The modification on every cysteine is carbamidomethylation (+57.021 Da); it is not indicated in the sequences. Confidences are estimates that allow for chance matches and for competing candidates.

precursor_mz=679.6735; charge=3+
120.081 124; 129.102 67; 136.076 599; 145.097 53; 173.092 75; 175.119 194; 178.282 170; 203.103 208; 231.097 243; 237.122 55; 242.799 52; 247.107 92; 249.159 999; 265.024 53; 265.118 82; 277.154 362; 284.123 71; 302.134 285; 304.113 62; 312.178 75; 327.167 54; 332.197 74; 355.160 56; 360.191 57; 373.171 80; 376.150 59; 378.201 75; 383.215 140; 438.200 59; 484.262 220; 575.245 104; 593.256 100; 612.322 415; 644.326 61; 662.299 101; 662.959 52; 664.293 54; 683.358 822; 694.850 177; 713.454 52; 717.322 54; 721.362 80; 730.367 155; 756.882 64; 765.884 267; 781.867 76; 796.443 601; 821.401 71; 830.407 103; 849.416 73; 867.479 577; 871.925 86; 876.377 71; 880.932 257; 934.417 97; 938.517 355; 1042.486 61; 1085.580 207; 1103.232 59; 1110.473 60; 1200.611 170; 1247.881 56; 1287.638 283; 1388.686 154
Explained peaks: a2 249.159, y6 683.358, y7 796.443, imm(Y) 136.076, y8 867.479, y5 612.322, b2 277.154, y9 938.517, internal-TEA 302.134, y12 1287.638, y15^2 765.884, y17^2 880.932, internal-TE 231.097, y4 484.262, internal-TE-CO 203.103, y10 1085.580, y1 175.119, y13^2 694.850, y11 1200.611, y14^2 730.367, y13 1388.686, y3 383.215, imm(F) 120.081, y16^2 830.407, b9-H2O 934.417, internal-YT-H2O 247.107, y17-H2O^2 871.925, internal-YT 265.118, internal-TEAA 373.171, y14-H2O^2 721.362, internal-AT 173.092, b3 378.201, y2 312.178, y16-H2O^2 821.401, internal-TEA-H2O 284.123, y15-H2O^2 756.882, internal-TSD 304.113, y12^2 644.326, b3-H2O 360.191, internal-YT-CO 237.122, internal-AT-CO 145.097
Proposed peptide: LYTEAATSDFAALAQTAHR (prob. 99%)
Modified residues: none; Chemical formula: C89H137N25O30; Matched intensity: 85%; From protein: Phosphotransferase RcsD (rcsD, P39838); Residues: 825-843

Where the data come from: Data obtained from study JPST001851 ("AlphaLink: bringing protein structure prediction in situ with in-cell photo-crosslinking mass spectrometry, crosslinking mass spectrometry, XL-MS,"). Sample from Escherichia coli. Sample conditions: run type: fraction series; strain: K12; material: cells; treatment: photo-leucine labelling and in-cell UV crosslinking; dose: 0.75 mM photo-leucine; time: 22 h growth; medium: M9 minimal medium with 0.2% glucose; extract: membrane fraction, crosslinked peptides enriched by SCX and SEC; fraction: SCX20_SEC10. Proteins were digested with trypsin. Acquired on Orbitrap Fusion Lumos.